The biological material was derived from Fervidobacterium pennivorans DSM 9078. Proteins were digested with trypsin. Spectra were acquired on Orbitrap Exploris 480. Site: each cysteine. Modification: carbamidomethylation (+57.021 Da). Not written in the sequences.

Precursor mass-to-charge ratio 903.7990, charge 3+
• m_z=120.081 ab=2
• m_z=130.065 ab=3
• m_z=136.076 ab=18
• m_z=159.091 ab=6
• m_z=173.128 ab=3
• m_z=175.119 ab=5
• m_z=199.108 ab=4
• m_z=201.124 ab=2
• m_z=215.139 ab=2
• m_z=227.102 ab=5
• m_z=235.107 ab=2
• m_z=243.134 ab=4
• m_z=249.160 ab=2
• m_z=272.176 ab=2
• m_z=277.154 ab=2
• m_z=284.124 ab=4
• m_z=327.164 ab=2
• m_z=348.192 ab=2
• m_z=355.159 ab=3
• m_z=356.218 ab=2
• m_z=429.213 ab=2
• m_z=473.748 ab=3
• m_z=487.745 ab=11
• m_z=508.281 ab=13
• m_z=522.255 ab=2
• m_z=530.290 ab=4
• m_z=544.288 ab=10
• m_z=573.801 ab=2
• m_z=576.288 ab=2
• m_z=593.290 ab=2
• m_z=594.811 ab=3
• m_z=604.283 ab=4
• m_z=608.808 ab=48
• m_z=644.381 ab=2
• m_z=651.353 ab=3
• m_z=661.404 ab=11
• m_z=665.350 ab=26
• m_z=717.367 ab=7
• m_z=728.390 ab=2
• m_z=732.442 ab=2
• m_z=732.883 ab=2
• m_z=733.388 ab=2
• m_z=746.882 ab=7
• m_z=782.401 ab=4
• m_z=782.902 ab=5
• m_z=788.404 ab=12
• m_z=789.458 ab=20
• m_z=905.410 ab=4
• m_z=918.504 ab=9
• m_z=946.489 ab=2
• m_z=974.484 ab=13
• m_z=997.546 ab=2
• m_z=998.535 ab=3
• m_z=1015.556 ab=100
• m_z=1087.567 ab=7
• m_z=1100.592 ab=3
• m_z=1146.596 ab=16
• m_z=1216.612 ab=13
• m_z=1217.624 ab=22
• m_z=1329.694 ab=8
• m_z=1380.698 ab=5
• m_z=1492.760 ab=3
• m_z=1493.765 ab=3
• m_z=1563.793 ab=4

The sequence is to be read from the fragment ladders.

The precursor sits at m/z 903.7990 with charge 3+, so the neutral mass is 2708.375 Da.

y series read C-terminus first; origin at water plus a proton (19.018):
y1 175.119: +156.101 = R
y 661.404: +486.285 = residues not identified by this step
y 732.442: +71.038 = A
y 789.458: +57.016 = G
y 918.504: +129.046 = E
y 1015.556: +97.052 = P
y 1146.596: +131.040 = M
y 1217.624: +71.028 = A
y 1380.698: +163.074 = Y
How far from the last y ion to MH+? 1328.68 = residues not identified by this step

b ions, from the N-terminus, starting at a proton (1.007):
b2 201.124: +200.117 = a gap (could be L/I + S, or T + V, in either order)
b 604.283: +403.159 = residues not identified by this step
b 717.367: +113.084 = L/I
b 788.404: +71.037 = A
b 974.484: +186.080 = W
b 1087.567: +113.083 = L/I
b 1216.612: +129.045 = E
b 1329.694: +113.082 = L/I
b 1492.760: +163.066 = Y
b 1563.793: +71.033 = A

The steps fix {200.117}{403.159}LAWLELYAMPEGA{486.285}R, where a mass stands for residues that they leave open. Leu and Ile weigh the same, so both are written L.

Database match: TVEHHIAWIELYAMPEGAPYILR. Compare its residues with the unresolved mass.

TV accounts for the 200.117 gap (calc. 200.116).
EHH accounts for the 403.159 gap (calc. 403.160).
PYIL accounts for the 486.285 gap (calc. 486.284).
Calculated mass 2708.378 Da; observed 2708.375 Da.

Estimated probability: 0.99
Labelled peaks: 1015.556 y9; 608.808 b10(2+); 665.350 b11(2+); 1217.624 y11; 789.458 y7; 136.076 Y immonium; 1146.596 y10; 1216.612 b10; 508.281 y9(2+); 974.484 b8; 788.404 b7; 661.404 y5; 487.745 b8(2+); 544.288 b9(2+); 918.504 y8; 1329.694 b11; 717.367 b6; 1087.567 b9; 746.882 b12(2+); 159.091 W immonium; 1380.698 y12; 227.102 int PE; 782.902 b13(2+) M+1; 175.119 y1; 782.401 b13(2+); 243.134 int IE; 604.283 b5; 199.108 int PE-CO; 284.124 int PEG; 1563.793 b13; 355.159 int PEGA; 1493.765 b12 M+1; 173.128 a2; 998.535 y9-NH3; 1492.760 b12; 277.154 int LY; 732.442 y6; 356.218 int IEL; 946.489 a8; 429.213 int WIE; 235.107 int YA; 201.124 b2; 997.546 y9-H2O; 573.801 y10(2+); 215.139 int IE-CO; 249.160 int LY-CO; 348.192 int LYA; 644.381 y5-NH3; 576.288 a5